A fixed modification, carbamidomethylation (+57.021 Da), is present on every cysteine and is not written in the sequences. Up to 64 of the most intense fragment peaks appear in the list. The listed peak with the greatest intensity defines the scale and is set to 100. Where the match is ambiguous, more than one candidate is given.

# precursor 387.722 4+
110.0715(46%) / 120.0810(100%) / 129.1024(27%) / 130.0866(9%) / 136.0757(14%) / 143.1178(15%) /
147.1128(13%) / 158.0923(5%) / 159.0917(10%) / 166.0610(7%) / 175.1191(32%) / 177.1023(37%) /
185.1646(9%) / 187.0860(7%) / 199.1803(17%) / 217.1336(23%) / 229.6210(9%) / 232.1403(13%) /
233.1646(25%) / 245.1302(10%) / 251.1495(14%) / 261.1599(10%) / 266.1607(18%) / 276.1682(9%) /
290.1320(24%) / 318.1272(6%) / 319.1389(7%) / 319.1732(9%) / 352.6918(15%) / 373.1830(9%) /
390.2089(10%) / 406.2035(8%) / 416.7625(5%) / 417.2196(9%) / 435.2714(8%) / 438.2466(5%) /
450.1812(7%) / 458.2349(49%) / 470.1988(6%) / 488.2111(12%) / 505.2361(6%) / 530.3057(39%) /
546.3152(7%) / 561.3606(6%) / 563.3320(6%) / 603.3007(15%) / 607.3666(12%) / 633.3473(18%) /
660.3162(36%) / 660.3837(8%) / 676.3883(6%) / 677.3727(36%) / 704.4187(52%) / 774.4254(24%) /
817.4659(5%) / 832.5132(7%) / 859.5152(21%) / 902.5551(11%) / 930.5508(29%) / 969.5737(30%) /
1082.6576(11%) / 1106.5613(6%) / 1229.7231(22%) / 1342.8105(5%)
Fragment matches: {"175.1191": "y1 +R", "276.1682": "y2 +T", "390.2089": "y3 +N", "505.2361": "y4 +D", "458.2349": "y8^2+", "859.5152": "b7", "930.5508": "b8 +A", "158.0923": "y1-17", "373.1830": "y3-17", "488.2111": "y4-17", "199.1803": "a2", "902.5551": "a8", "110.0715": "imm H"}
Possible sequences: {"LLHLRPEALDNTR": 0.99}
Modifications: none
Molecular formula: C67H114N22O20
Calculated mass: 1546.8580 Da
Share of listed intensity explained: 24%
Bonds covered: 7 of 12
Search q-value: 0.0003
Precursor neutral mass: 1546.859 Da
Order not shown by the fragments: L1-R5, P6-E7

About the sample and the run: organism=Nematostella vectensis. The protease here was trypsin. Analysis was carried out on Q Exactive. Fragment peaks have been charge-reduced to 1+ wherever their charge could be determined.